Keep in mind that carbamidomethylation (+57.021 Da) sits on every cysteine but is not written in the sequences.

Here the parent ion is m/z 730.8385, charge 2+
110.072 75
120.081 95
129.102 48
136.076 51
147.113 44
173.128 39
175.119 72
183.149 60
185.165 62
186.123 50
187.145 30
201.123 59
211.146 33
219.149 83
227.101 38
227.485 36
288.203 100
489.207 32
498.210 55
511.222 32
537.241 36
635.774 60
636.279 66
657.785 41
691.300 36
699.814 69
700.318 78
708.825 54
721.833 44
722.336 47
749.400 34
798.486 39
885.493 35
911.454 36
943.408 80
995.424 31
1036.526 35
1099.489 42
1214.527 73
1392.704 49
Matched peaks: 175.119 = y_1, 943.408 = y_7, 1099.489 = y_9, 1214.527 = y_10, 219.149 = a_2, 721.833 = precursor-H2O^2+, 722.336 = precursor-NH3^2+, 120.081 = imm(F), 136.076 = imm(Y)
Best hit: FVDGVQQYMSMR
Match probability: 0.90
Elemental formula: C63H97N17O19S2
Precursor mass error: +2.5 ppm
Explained intensity: 28%
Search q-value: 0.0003
Species: Bos taurus
Measured neutral mass: 1459.662 Da

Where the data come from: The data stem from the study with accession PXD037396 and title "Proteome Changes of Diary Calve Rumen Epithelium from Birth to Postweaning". Species: Bos taurus. The sample: strain: Holstein; material: rumen epithelium. enzyme=trypsin. Fragment spectra were generated by HCD and measured on Q Exactive HF.